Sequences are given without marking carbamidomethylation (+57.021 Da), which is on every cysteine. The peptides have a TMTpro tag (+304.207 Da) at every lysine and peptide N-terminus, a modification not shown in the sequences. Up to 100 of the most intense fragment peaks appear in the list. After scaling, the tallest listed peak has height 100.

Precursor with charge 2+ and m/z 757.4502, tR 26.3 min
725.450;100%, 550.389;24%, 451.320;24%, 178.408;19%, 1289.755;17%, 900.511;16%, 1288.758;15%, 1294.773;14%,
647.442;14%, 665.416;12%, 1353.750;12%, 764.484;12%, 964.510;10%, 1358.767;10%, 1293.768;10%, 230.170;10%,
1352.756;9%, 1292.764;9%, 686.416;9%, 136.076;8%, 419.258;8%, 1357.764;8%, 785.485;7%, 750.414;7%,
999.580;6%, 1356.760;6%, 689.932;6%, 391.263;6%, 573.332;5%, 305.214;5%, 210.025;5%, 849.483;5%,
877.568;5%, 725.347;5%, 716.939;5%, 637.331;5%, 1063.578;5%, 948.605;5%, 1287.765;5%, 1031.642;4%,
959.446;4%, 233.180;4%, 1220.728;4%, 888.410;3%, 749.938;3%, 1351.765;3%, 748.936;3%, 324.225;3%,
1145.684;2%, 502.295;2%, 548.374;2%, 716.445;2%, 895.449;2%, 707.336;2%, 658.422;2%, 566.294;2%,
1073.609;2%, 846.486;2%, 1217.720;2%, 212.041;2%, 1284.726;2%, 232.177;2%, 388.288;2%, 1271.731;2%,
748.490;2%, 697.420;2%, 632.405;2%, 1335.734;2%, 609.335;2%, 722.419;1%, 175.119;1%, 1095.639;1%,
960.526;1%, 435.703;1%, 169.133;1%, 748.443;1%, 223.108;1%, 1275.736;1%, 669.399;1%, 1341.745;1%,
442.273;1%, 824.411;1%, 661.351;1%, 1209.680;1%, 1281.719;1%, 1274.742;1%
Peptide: NM[Oxidation]AIVDVK
Match probability: 99%
Modifications: oxidation on M2
Chemical formula: C54[13C]14H118N12[15N]4O19S
Monoisotopic mass: 1512.8831 Da
Precursor mass error: +1.8 ppm
Explained intensity: 52%
Measured neutral mass: 1512.886 Da
Peptide ends: one end was not made by the enzyme
Order taken from the database: none
Fragment ions:
725.450  precursor-64(2+)
550.389  y2
451.320  y1
900.511  b6-64
665.416  y3
764.484  y4
964.510  b6
686.416  b4-64
419.258  b1
785.485  b5-64
750.414  b4
999.580  b7-64
391.263  a1
573.332  b3-64
305.214  intact tag
849.483  b5
877.568  y5
637.331  b3
1063.578  b7
948.605  y6
1031.642  y7-64
748.936  precursor-17(2+)
502.295  b2-64
566.294  b2
609.335  a3
722.419  a4
1095.639  y7
748.443  precursor-18(2+)

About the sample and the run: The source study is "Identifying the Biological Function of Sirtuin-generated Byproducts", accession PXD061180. The sample was obtained from Homo sapiens. Sample conditions: strain: HCT116; material: cell lysate; extract: soluble fraction after 48-58 °C heat gradient; multiplexed treatments: water control, O-acetyl-ADP-ribose, ADP-ribose, nicotinamide, NAD, AMP (1 mM each). The protease used was trypsin. Which instrument and fragmentation? Orbitrap Fusion Lumos and HCD.